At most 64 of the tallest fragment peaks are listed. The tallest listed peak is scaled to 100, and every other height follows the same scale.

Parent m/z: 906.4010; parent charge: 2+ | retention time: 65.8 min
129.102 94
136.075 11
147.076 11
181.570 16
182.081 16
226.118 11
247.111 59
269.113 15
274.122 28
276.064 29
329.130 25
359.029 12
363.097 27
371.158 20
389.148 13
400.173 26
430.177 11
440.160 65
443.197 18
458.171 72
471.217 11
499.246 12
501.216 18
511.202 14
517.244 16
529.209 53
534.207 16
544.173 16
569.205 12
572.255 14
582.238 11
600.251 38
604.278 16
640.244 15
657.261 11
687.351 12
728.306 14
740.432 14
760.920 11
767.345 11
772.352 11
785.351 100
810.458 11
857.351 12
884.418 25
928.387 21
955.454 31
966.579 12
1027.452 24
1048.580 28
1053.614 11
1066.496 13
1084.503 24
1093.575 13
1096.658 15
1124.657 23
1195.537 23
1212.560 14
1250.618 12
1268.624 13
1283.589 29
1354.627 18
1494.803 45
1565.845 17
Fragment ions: 136.075 -> imm. Y, 182.081 -> y1, 269.113 -> y2, 274.122 -> int LC(cam), 276.064 -> int C(cam)D, 329.130 -> b3, 363.097 -> int C(cam)DS, 389.148 -> int LC(cam)D, 430.177 -> a4, 440.160 -> b4-H2O, 458.171 -> b4, 501.216 -> a5, 511.202 -> b5-H2O, 517.244 -> int KLC(cam)D, 529.209 -> b5, 544.173 -> y4, 572.255 -> a6, 582.238 -> b6-H2O, 600.251 -> b6, 657.261 -> y5, 728.306 -> b7, 767.345 -> y6-H2O, 772.352 -> b14(2+), 785.351 -> y6, 857.351 -> b8, 884.418 -> y7, 928.387 -> b9, 955.454 -> y8, 1027.452 -> b10, 1066.496 -> y9-H2O, 1084.503 -> y9, 1195.537 -> y10-NH3, 1212.560 -> y10, 1250.618 -> b12-H2O, 1268.624 -> b12, 1283.589 -> y11, 1354.627 -> y12
Best match: C(pyrocam)GKEAAQEAVKLC(cam)DSY (confidence 70%)

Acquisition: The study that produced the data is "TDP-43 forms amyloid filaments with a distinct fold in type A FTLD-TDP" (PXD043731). The sample was prepared from Homo sapiens. The study determines cryo-EM structures of assembled TDP-43 filaments from prefrontal cortex of individuals with type A FTLD-TDP. Mass spectrometry of the sarkosyl-insoluble, pronase-treated filament fraction was used to identify post-translational modifications of assembled TDP-43. The two runs are STAGE-tip fractions of chymotryptic digests; there is no control group. Proteins were proteolysed with chymotrypsin. The spectra come from Orbitrap Eclipse, and fragmentation was by HCD.